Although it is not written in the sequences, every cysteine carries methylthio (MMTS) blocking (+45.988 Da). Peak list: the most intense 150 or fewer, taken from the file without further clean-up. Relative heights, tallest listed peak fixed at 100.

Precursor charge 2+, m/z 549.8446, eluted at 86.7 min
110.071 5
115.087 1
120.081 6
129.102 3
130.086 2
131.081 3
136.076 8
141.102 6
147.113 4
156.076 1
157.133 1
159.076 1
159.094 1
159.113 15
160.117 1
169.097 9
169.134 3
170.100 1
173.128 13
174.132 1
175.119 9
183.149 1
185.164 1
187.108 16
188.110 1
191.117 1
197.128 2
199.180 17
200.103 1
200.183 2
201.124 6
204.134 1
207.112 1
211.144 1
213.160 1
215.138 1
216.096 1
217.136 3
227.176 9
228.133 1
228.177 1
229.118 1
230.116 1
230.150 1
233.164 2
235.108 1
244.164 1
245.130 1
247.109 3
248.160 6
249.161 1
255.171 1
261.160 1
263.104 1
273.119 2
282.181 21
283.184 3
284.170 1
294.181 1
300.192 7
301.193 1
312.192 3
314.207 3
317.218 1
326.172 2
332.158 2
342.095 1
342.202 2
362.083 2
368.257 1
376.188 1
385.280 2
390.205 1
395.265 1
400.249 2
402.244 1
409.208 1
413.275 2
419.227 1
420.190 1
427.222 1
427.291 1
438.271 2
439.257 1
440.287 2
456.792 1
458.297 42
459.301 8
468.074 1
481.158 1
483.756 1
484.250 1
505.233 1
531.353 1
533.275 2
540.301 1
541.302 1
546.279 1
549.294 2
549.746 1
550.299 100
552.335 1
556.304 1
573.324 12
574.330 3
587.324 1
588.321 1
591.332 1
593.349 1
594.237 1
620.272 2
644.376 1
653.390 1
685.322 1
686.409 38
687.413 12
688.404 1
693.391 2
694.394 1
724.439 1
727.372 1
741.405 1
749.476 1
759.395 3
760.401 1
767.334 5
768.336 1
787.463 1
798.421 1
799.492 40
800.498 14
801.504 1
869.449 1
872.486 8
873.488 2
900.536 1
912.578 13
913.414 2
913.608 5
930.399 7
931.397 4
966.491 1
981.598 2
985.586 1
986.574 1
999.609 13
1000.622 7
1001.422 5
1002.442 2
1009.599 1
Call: VSIILDPLTK
Chance of being right: 99%
Competing matches: none in contention
Calculated monoisotopic mass: 1097.6696 Da
Mass error: +4.6 ppm
Matched intensity: 58%
Backbone bonds with an ion: 8 of 9
Observed mass: 1097.675 Da
Order taken from the database: P7-L8
Interpreted peaks: 147.113 is y1, 248.160 is y2, 458.297 is y4, 573.324 is y5, 686.409 is y6, 799.492 is y7, 400.249 is y7++, 912.578 is y8, 456.792 is y8++, 999.609 is y9, 187.108 is b2, 300.192 is b3, 413.275 is b4, 129.102 is y1-H2O, 130.086 is y1-NH3, 230.150 is y2-H2O, 440.287 is y4-H2O, 981.598 is y9-H2O, 169.097 is b2-H2O, 282.181 is b3-H2O, 395.265 is b4-H2O, 159.113 is a2, 385.280 is a4, 173.128 is internal SI-CO, 183.149 is internal PL-CO, 197.128 is internal LT-H2O, 199.180 is internal II-CO, 201.124 is internal SI, 211.144 is internal PL, 215.138 is internal LT, 227.176 is internal II, 229.118 is internal LD, 294.181 is internal PLT-H2O, 312.192 is internal PLT, 314.207 is internal SII, 326.172 is internal LDP, 342.202 is internal ILD, 427.222 is internal DPLT, 427.291 is internal SIIL, 439.257 is internal ILDP, 160.117 is a2 iso1, 170.100 is b2-H2O iso1, 174.132 is internal SI-CO iso1, 188.110 is b2 iso1, 200.183 is internal II-CO iso1, 228.177 is internal II iso1, 249.161 is y2 iso1, 283.184 is b3-H2O iso1, 301.193 is b3 iso1, 459.301 is y4 iso1, 574.330 is y5 iso1, 687.413 is y6 iso1, 800.498 is y7 iso1, 801.504 is y7 iso2

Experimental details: The material is from Rattus norvegicus. Digest: trypsin. Instrument: Orbitrap Exploris 480, HCD.